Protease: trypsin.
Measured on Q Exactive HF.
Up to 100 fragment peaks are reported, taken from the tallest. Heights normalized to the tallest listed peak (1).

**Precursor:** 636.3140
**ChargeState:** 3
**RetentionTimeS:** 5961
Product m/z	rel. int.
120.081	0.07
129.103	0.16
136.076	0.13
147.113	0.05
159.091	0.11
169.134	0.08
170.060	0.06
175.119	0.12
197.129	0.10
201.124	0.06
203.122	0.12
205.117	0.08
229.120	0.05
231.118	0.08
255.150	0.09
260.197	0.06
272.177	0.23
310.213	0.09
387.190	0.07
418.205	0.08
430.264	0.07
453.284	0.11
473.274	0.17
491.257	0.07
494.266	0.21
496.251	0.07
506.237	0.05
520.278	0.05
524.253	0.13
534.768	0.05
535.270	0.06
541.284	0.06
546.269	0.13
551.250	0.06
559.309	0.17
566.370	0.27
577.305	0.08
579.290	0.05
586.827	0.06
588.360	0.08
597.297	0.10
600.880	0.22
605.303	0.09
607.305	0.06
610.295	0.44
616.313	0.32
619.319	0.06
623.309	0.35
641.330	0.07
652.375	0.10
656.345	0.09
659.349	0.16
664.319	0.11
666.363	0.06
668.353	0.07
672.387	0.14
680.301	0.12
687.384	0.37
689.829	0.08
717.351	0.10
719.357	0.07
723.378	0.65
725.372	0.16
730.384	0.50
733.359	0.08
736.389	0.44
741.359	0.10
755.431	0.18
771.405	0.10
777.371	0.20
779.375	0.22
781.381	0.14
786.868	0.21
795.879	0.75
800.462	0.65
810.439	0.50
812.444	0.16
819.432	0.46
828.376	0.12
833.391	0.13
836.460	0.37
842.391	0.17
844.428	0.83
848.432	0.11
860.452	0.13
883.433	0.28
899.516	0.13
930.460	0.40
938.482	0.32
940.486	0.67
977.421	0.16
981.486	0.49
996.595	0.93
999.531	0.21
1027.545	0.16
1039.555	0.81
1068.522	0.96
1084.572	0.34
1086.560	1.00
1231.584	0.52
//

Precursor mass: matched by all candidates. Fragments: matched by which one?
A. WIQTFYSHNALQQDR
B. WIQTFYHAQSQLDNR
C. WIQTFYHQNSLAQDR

Option A. For the b and y ions, the match counts are 11 for A, 6 for B and 6 for C.

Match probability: 99%
Peak labels: 1068.52 y9; 844.43 y7; 795.88 y13-NH3 2+; 1231.58 y10; 730.38 y6; 981.49 y8; 272.18 a2; 659.35 y5; 546.27 y4; 136.08 immonium Y; 175.12 y1; 159.09 immonium W; 689.83 y11 2+; 418.21 y3; 120.08 immonium F; 535.27 y9 2+ 13C; 534.77 y9 2+
Another precursor seems to contribute: AGKPVIC(+57.02)ATQM(+15.99)LESM(+15.99)IK, charge 3, m/z 636.99; its peaks: 147.11 y1; 260.20 y2; 453.28 b5; 494.27 y4; 566.37 b6; 623.31 y5; 736.39 y6; 883.43 y7